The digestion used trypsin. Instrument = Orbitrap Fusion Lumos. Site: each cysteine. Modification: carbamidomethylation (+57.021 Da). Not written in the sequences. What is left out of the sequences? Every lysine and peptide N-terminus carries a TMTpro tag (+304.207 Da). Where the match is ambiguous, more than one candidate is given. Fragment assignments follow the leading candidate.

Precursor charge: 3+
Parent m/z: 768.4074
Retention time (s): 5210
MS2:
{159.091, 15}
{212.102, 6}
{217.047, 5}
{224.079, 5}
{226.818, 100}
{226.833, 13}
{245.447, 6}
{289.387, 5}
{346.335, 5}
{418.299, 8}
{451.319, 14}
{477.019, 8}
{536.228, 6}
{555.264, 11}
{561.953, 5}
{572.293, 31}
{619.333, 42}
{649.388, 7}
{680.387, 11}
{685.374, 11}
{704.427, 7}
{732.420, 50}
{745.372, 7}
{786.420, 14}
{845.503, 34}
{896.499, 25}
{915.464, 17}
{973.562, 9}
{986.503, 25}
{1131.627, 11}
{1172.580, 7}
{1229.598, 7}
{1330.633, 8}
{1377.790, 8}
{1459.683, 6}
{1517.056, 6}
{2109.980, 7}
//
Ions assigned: 572.293 = y4+, 685.374 = y5+ +L, 786.420 = y6+ +T, 915.464 = y7+ +E, 986.503 = y8+ +A, 1172.580 = y9+ +W, 1229.598 = y10+ +G, 1330.633 = y11+ +T, 619.333 = b3+ +EAN, 732.420 = b4+ +L, 845.503 = b5+ +L, 973.562 = b6+ +Q, 1131.627 = b8+ +TG, 555.264 = y4-NH3+, 704.427 = a4+, 212.102 = int(PN), 159.091 = imm W
Sequence: EANLLQTGWAETLPNWR
Probability correct: 0.99
Lower-ranked matches: none close
Modifications: only the fixed ones | Formula: C98[13C]7H160N26[15N]2O30 | Theoretical neutral mass: 2302.2031 Da | Explained intensity: 54% | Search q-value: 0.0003 | Measured neutral mass: 2302.200 Da | Order not fixed by the main ion series: E1-N3, P14-R17